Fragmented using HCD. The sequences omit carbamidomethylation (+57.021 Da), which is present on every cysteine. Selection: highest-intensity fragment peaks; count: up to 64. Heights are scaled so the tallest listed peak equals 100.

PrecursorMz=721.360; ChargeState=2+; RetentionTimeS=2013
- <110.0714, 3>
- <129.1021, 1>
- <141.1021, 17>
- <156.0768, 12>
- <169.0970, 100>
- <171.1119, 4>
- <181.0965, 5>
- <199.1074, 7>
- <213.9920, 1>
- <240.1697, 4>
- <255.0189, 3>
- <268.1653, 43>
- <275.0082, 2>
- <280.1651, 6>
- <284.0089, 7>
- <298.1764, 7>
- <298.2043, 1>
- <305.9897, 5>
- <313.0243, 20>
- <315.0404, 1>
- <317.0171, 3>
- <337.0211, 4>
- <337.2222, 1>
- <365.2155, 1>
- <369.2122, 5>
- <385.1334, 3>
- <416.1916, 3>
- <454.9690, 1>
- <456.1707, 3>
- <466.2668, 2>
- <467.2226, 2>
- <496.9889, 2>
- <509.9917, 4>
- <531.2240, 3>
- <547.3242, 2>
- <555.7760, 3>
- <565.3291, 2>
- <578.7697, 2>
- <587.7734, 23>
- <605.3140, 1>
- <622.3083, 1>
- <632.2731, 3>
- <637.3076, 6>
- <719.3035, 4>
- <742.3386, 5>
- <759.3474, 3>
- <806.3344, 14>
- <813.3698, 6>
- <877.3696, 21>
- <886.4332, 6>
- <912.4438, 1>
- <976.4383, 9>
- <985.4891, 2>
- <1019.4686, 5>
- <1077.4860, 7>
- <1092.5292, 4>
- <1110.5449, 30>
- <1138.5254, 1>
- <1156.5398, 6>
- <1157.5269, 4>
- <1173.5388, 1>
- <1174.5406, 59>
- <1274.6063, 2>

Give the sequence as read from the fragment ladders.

Converting the precursor at m/z 721.360 (2+) to neutral mass gives 1440.705 Da.

The y series goes from the C-terminus, and its starting value is water plus a proton (19.018):
y1 156.0768: +137.0590 = H
y3 416.1916: +260.1148 = a gap that fits L/I + M(+15.99), or P + Y (order open)
y4 531.2240: +115.0324 = D
y5 632.2731: +101.0491 = T
y6 719.3035: +87.0304 = S
y7 806.3344: +87.0309 = S
y8 877.3696: +71.0352 = A
y9 976.4383: +99.0687 = V
y10 1077.4860: +101.0477 = T
y11 1174.5406: +97.0546 = P
What is left from the last y ion to MH+: 267.17 = a gap, left open

From the N-terminus, the b series, with one proton (1.007) as its origin:
b2 169.0970: +168.0897 = a gap that fits A + P (order open)
b3 268.1653: +99.0683 = V
b4 365.2155: +97.0502 = P
b5 466.2668: +101.0513 = T
b6 565.3291: +99.0623 = V
b? 1173.5388: +608.2097 = a gap, left open
Whole peptide (MH+, less water) minus the last b ion: 250.16 = a gap, left open

From b 1173.5388, y 416.1916 and the neutral mass: 147.01 = M(+15.99)
From b 1173.5388, y 156.0768 and the neutral mass: 113.10 = L/I

Together the steps give [168.0897]VPTVASSTDM(+15.99)LH, with each open stretch written as its mass. L is written for L/I.

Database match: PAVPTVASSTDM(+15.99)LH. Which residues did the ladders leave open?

The gap of 168.0897 is PA, calculated 168.090.
The peptide's calculated mass is 1440.692 Da.

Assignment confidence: strong, 90%
Matched peaks:
156.0768 y(1)
416.1916 y(3)
531.2240 y(4)
632.2731 y(5)
719.3035 y(6)
806.3344 y(7)
877.3696 y(8)
976.4383 y(9)
1077.4860 y(10)
1174.5406 y(11)
587.7734 y(11)^2+
637.3076 y(12)^2+
169.0970 b(2)
268.1653 b(3)
365.2155 b(4)
466.2668 b(5)
565.3291 b(6)
1173.5388 b(12)
467.2226 y(4)-CH4SO
742.3386 y(7)-CH4SO
813.3698 y(8)-CH4SO
912.4438 y(9)-CH4SO
1110.5449 y(11)-CH4SO
1156.5398 y(11)-H2O
555.7760 y(11)-CH4SO^2+
578.7697 y(11)-H2O^2+
547.3242 b(6)-H2O
141.1021 a(2)
240.1697 a(3)
337.2222 a(4)
171.1119 internal-AV
181.0965 internal-PT-H2O
199.1074 internal-PT
280.1651 internal-VPT-H2O
298.1764 internal-VPT
369.2122 internal-AVPT
110.0714 imm H